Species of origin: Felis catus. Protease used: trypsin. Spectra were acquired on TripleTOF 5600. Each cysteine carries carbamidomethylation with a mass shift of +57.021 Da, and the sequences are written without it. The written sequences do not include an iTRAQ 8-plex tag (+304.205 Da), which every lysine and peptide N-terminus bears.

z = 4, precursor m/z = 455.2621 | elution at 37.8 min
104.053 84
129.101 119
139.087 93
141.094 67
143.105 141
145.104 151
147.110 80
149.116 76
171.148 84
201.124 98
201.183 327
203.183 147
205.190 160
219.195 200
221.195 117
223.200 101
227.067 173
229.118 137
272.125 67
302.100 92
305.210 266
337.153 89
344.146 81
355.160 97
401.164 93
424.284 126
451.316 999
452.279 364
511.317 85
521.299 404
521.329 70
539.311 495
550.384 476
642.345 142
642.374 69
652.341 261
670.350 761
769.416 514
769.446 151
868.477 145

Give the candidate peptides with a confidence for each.
FSMVVEDGVVK
Match probability: 99%

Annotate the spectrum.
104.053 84 Imm-M
129.101 119 ?
139.087 93 ?
141.094 67 ?
143.105 141 ?
145.104 151 ?
147.110 80 ?
149.116 76 ?
171.148 84 ?
201.124 98 internal-VE-CO
201.183 327 ?
203.183 147 ?
205.190 160 ?
219.195 200 ?
221.195 117 ?
223.200 101 ?
227.067 173 ?
229.118 137 internal-VE
272.125 67 internal-DGV
302.100 92 ?
305.210 266 cleaved tag
337.153 89 ?
344.146 81 internal-VED
355.160 97 ?
401.164 93 internal-VEDG
424.284 126 a1+
451.316 999 y1+
452.279 364 b1+
511.317 85 a2+
521.299 404 b2-H2O+
521.329 70 ?
539.311 495 b2+
550.384 476 y2+
642.345 142 ?
642.374 69 ?
652.341 261 b3-H2O+
670.350 761 b3+
769.416 514 b4+
769.446 151 ?
868.477 145 b5+

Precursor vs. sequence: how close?
Error in ppm: -1.4 (calculated m/z 455.2627).